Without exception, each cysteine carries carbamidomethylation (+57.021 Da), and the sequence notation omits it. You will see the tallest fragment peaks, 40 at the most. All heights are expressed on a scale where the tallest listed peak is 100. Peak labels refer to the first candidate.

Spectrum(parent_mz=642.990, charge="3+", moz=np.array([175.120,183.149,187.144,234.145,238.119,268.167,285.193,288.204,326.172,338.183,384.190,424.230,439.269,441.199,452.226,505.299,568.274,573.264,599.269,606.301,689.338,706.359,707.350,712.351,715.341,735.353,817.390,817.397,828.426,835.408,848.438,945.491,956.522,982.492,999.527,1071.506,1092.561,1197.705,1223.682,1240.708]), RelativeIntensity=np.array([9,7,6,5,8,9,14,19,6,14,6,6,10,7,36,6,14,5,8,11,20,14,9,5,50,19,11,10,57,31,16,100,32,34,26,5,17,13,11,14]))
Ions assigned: 945.491 y9; 452.226 b4; 835.408 b8; 689.338 b7-18; 735.353 y7; 1092.561 y10; 848.438 y8; 606.301 b6; 817.397 b8-18; 268.167 internal-LPG; 707.350 b7; 599.269 internal-PLDDSA; 441.199 internal-PLDD; 384.190 internal-PGTQ; 424.230 a4; 326.172 internal-PLD; 505.299 y5; 234.145 y2
Top hit: HSNLPGTQFPLDDSAISK - 99%
Formula: C84H131N23O29 | Matched intensity: 46% | Cleavages seen: 9 of 17 | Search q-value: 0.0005 | Measured neutral mass: 1925.948 Da

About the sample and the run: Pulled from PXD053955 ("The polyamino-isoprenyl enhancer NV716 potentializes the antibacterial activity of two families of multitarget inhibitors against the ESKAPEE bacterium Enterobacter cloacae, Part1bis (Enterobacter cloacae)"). Sample from Enterobacter cloacae. Proteolytic enzyme: trypsin. Note that the instrument was Q Exactive Plus. Where isotope peaks gave a fragment's charge, it was converted to its singly charged m/z.